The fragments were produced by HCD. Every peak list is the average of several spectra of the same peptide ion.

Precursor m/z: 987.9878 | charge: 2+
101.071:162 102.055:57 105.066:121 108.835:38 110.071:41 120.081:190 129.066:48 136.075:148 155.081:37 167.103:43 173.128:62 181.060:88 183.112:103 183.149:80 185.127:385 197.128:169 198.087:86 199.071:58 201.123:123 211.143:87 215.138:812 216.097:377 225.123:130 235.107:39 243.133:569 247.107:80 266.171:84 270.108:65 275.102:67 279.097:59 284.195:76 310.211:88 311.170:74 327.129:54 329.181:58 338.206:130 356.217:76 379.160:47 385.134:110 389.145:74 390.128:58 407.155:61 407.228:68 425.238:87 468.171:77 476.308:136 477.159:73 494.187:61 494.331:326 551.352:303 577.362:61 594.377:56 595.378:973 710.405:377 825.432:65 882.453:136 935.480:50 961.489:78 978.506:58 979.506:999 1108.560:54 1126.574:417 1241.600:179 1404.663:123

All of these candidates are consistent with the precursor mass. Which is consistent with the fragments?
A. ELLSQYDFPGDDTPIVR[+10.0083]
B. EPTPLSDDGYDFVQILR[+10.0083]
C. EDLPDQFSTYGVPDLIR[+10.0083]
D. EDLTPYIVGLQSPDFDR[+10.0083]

A.

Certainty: firm
Fragment matches: y9 at 979.506 | y5 at 595.378 | a2 at 215.138 | b2 at 243.133 | y10 at 1126.574 | y1 at 185.127 | int. SQ at 216.097 | y6 at 710.405 | y4 at 494.331 | imm. F at 120.081 | y11 at 1241.600 | imm. Q at 101.071 | imm. Y at 136.075 | y8 at 882.453 | b3-18 at 338.206 | b2-18 at 225.123 | int. LS at 201.123 | y12 at 1404.663 | int. PGDD at 385.134 | int. LS-18 at 183.112 | int. PIV at 310.211 | int. PI at 211.143 | b4-18 at 425.238 | int. SQ-18 at 198.087 | int. PI-28 at 183.149 | y9-18 at 961.489 | b3 at 356.217 | y2 at 284.195 | int. LSQ-18 at 311.170 | int. PGD at 270.108 | y7 at 825.432 | int. LS-28 at 173.128 | y5-18 at 577.362 | int. SQYD at 494.187 | int. QYD at 407.155 | int. YD at 279.097 | int. LSQ at 329.181 | a1 at 102.055 | y10-18 at 1108.560 | int. SQY at 379.160 | int. PG at 155.081